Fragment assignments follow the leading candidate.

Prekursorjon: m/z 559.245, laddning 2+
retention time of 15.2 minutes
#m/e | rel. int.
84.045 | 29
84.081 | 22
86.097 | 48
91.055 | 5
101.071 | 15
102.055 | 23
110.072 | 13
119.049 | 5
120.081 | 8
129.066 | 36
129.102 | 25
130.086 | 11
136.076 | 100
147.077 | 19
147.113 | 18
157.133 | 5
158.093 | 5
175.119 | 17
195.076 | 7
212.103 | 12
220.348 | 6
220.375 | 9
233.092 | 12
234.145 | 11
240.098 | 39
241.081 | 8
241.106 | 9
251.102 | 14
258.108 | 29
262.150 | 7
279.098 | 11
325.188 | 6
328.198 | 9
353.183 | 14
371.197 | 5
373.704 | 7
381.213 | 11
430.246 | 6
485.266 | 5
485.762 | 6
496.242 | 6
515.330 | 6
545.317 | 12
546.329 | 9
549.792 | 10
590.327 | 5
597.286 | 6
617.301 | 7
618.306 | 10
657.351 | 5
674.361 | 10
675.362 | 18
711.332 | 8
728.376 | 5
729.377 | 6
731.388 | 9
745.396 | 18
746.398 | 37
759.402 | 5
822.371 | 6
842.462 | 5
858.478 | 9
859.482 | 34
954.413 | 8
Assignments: 84.05 immonium Q-NH3, 84.08 immonium K-NH3, 101.07 immonium Q, 120.08 immonium F, 129.10 y1-H2O, 130.09 y1-NH3, 136.08 immonium Y, 147.11 y1, 234.15 y2, 251.10 a2, 279.10 b2, 381.21 y3, 496.24 y4, 597.29 y5, 711.33 y6, 822.37 y7-NH3, 954.41 y8
ID: YDQNTDFSK (confidence 0.99)
Modifications: none | Stretches of unproven order: none

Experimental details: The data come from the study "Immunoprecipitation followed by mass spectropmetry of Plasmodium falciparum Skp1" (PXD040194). The sample was taken from Plasmodium falciparum 3D7. Proteolysis: trypsin. Setup: Q Exactive HF, HCD.